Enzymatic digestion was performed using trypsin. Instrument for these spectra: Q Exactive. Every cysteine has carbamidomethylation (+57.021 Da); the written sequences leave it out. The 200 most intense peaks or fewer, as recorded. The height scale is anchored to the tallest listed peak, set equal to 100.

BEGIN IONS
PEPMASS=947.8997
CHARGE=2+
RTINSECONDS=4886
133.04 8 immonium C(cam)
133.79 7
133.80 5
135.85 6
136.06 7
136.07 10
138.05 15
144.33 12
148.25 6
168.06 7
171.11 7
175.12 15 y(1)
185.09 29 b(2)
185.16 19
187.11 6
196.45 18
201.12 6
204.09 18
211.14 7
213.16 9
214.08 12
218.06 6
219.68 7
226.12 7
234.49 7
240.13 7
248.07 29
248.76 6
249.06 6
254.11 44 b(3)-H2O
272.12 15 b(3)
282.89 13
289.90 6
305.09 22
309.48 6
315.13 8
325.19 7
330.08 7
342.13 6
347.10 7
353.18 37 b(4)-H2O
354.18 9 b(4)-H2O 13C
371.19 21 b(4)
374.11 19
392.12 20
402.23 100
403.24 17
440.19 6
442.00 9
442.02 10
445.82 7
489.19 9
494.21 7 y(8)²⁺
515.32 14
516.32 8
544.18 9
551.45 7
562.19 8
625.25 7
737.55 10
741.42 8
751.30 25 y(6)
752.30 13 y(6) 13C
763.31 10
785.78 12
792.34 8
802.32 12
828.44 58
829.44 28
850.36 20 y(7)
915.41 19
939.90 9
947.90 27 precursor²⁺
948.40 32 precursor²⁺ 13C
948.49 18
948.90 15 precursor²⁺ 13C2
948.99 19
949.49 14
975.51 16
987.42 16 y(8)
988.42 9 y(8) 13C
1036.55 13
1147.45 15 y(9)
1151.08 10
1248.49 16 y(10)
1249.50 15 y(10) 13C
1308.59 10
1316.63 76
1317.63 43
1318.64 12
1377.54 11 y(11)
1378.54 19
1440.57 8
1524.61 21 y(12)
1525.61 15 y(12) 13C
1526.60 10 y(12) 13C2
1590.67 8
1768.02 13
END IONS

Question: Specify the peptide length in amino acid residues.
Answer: 16 residues in total.

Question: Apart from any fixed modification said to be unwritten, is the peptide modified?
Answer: Yes, modified as follows: acetylation on the N-terminus.

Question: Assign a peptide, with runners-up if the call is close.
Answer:
- [Acetyl]-AASVFETCHVACCANR - 99%

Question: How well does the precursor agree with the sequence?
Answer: The error is -3.8 ppm, given a calculated m/z of 947.9033.